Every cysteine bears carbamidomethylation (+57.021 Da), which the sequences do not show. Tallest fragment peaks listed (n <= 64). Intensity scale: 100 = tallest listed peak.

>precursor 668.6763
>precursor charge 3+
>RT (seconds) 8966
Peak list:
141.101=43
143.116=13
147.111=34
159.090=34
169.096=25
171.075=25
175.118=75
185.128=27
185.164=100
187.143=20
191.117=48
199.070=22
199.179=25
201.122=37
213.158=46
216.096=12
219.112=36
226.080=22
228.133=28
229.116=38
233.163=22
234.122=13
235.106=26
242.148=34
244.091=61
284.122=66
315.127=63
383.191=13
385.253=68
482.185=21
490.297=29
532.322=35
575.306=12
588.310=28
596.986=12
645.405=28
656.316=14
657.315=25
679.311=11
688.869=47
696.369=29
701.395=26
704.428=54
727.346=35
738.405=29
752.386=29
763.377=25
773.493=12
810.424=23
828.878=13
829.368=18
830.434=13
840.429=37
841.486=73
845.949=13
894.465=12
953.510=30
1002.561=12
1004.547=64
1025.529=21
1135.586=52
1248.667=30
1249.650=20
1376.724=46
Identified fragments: 175.118 y1 +R | 385.253 y3 +PL | 532.322 y4 +F | 645.405 y5 +L | 773.493 y6 +K | 1002.561 y8 +ND | 575.306 y9^2 +M[+15.9949] | 696.369 y11^2 +LE | 810.424 y13^2 +DL | 845.949 y14^2 +A | 894.465 y15^2 +P | 199.070 b2-H2O | 482.185 b5-H2O
Best hit: ESPADLLEM[+15.9949]NDKLFPLR
Posterior probability: 99%
Calculated mass: 2003.0034 Da
Precursor error: +1.8 ppm
Backbone bonds with an ion: 11 of 16
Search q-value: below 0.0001
Likely interfering peptide: VLNEAVGALMYHTITLTR, charge 3, m/z 668.03; its peaks: 213.158 b2 | 490.297 y4 | 704.428 y6 | 841.486 y7 | 1004.547 y8 | 1135.586 y9 | 1248.667 y10 | 1376.724 y12

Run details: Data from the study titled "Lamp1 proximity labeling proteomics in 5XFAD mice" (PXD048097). The biological material was derived from Mus musculus. The sample: treatment: proximity labeling with Lamp1 bait. The protease used was trypsin. MS/MS on Q Exactive, fragmentation by HCD.